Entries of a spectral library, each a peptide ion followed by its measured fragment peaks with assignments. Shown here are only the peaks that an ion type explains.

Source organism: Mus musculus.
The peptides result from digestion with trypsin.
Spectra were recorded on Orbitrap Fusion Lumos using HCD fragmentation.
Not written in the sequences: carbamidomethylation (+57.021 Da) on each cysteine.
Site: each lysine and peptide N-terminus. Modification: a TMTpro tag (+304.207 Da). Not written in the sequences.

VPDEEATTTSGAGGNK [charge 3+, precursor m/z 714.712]
<peaks>
- 102.05[179] immonium E
- 216.10[90] internal-SGA
- 305.21[347] whole tag
- 342.13[123] internal-PDE
- 376.29[119] a1
- 404.28[999] b1
- 451.32[524] y1
- 471.17[128] internal-PDEE
- 565.37[117] y2
- 616.37[122] b3
- 622.38[224] y3
- 679.41[514] y4
- 745.40[416] b4
- 750.45[137] y5
- 807.47[275] y6
- 874.46[394] b5
- 894.50[131] y7
- 945.49[250] b6
</peaks>
ID confidence: confident

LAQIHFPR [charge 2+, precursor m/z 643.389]
<peaks>
- 110.07[693] immonium H
- 112.09[73] immonium R-NH3
- 120.08[72] immonium F
- 158.09[69] y1-NH3
- 175.12[304] y1
- 255.15[432] y2-NH3
- 272.17[633] y2
- 305.22[344] whole tag
- 313.19[52] internal-AQI
- 379.21[55] internal-QIH
- 390.30[228] a1
- 398.22[101] internal-IHF
- 402.21[202] y3-NH3
- 418.30[412] b1
- 419.24[301] y3
- 434.27[625] b5 2+
- 450.25[86] internal-AQIH
- 489.34[253] b2
- 507.81[150] b6 2+
- 539.27[197] y4-NH3
- 556.30[312] y4
- 589.40[79] a3
- 617.40[843] b3
- 634.88[225] precursor-NH3 2+
- 669.38[180] y5
- 702.48[123] a4
- 730.48[999] b4
- 797.44[160] y6
- 839.55[155] a5
- 851.46[48] y7-NH3
- 867.54[402] b5
- 868.48[560] y7
- 986.62[98] a6
- 1014.61[153] b6
</peaks>
ID confidence: confident

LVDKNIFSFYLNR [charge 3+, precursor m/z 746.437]
<peaks>
- 112.09[81] immonium R-NH3
- 120.08[458] immonium F
- 136.08[258] immonium Y
- 158.09[118] y1-NH3
- 175.12[784] y1
- 272.14[233] y2-NH3
- 289.16[163] y2
- 305.21[628] whole tag
- 385.22[100] y3-NH3
- 390.30[361] a1
- 402.25[221] y3
- 418.30[999] b1
- 517.37[292] b2
- 532.85[170] b4 2+
- 565.31[183] y4
- 589.87[612] b5 2+
- 632.39[611] b3
- 646.42[384] b6 2+
- 712.38[184] y5
- 719.95[166] b7 2+
- 740.76[154] precursor-NH3 3+
- 741.10[232] precursor-NH3 3+ isotope
- 754.46[287] b8-H2O 2+
- 763.47[286] b8 2+
- 799.41[423] y6
- 803.46[491] y10 2+
- 803.96[555] y10 2+ isotope
- 828.00[161] b9-H2O 2+
- 828.50[191] b9-H2O 2+ isotope
- 837.00[152] b9 2+
- 860.97[106] y11 2+
- 861.47[189] y11 2+ isotope
- 910.51[197] y12 2+
- 911.01[293] y12 2+ isotope
- 918.53[89] b10 2+
- 919.03[134] b10 2+ isotope
- 946.48[587] y7
- 1059.57[191] y8
- 1173.60[239] y9
</peaks>
ID confidence: confident

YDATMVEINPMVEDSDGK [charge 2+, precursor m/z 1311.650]
<peaks>
- 305.21[329] whole tag
- 440.28[177] a1
- 451.32[189] y1
- 468.28[417] b1
- 508.34[999] y2
- 583.31[926] b2
- 623.37[180] y3
- 654.35[483] b3
- 710.40[539] y4
- 727.40[172] a4
- 737.38[233] b4-H2O
- 755.39[906] b4
- 825.43[249] y5
- 858.44[239] a5
- 868.42[205] b5-H2O
- 886.43[823] b5
- 954.47[352] y6
- 985.49[569] b6
- 1114.54[969] b7
- 1227.63[223] b8
- 1281.63[521] y9
</peaks>
ID confidence: confident